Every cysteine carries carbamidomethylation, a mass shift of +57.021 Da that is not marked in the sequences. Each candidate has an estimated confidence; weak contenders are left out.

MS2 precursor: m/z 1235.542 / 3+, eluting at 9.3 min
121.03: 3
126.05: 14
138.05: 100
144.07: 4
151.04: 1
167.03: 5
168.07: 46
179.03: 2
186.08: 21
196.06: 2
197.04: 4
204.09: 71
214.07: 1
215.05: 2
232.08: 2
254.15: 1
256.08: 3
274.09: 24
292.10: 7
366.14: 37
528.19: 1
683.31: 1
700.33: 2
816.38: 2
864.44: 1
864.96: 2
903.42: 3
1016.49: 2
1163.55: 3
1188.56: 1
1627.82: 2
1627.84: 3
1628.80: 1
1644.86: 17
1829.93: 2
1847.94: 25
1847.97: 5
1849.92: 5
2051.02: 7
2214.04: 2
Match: unassigned
Neutral mass: 3703.604 Da

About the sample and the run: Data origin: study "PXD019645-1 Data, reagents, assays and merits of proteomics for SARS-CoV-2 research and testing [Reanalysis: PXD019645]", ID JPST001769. Protease: trypsin. Spectra were acquired on Orbitrap Fusion Lumos.